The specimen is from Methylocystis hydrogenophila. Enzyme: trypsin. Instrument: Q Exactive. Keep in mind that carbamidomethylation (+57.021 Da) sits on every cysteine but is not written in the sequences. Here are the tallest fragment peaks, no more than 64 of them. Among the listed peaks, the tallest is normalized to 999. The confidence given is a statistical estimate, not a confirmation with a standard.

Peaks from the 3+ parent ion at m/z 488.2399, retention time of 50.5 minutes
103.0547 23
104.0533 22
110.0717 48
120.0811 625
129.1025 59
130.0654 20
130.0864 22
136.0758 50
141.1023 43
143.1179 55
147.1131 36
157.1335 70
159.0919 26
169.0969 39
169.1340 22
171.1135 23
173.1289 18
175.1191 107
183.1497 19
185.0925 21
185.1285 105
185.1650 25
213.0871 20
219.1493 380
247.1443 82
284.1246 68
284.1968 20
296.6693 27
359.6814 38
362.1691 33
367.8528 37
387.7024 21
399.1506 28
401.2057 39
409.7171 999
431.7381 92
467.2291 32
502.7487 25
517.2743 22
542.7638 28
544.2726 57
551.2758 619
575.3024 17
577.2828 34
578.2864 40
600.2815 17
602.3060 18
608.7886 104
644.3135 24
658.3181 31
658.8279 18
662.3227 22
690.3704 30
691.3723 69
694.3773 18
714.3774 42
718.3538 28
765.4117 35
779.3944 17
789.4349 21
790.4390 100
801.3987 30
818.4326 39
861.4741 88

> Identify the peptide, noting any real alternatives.
FVDPADPENFRR
Estimated probability: 0.99

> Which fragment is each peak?
120.08: imm. F, 141.10: internal PA-CO, 169.10: internal PA, 175.12: y1+, 185.09: internal DP-CO, 213.09: internal DP, 219.15: a2+, 247.14: b2+, 284.12: internal DPA, 296.67: y4++, 362.17: b3+, 367.85: y9+++, 399.15: internal DPAD, 401.21: y6-NH3++, 409.72: y6++, 467.23: y7++, 502.75: y8++, 542.76: y9-NH3++, 551.28: y9++, 575.30: y4-NH3+, 600.28: y10-NH3++, 608.79: y10++, 644.31: internal PENFR, 658.32: y11++, 801.40: y6-NH3+, 818.43: y6+